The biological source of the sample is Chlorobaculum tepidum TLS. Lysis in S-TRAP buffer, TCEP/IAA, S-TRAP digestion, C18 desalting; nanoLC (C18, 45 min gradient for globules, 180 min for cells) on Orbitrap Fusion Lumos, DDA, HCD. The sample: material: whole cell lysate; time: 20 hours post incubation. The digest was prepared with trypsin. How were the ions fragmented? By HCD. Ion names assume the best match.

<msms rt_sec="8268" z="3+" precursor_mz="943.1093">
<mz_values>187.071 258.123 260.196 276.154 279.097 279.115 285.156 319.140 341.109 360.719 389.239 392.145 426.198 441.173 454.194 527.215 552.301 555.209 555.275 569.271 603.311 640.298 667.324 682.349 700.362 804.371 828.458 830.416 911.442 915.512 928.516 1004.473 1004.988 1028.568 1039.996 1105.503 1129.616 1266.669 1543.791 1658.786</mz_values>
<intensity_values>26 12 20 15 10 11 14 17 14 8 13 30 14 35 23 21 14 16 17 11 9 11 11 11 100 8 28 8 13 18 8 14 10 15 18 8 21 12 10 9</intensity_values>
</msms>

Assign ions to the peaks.
b2 187.071
internal-AW 258.123
y2 260.196
internal-YD 279.097
internal-FM 279.115
internal-IGN 285.156
internal-GNF 319.140
internal-PGGND 441.173
b5-17 454.194
y6 603.311
y7-18 682.349
y7 700.362
y8 828.458
y16^2+ 911.442
y17^2+ 1004.473
y10 1028.568
y18^2+ 1039.996
y19^2+ 1105.503
y11 1129.616
y12 1266.669
y14 1543.791
y15 1658.786

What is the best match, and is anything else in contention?
GEIGNFMAWYDYNHTTVKPGGNDIK (very high, 99%)

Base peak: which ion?
The peak at m/z 700.362 is assigned to y7, which represents the last 7 residues (PGGNDIK), charge 1+.

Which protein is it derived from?
Uncharacterized protein (CT1804, Q8KBI3), residues 305 to 329.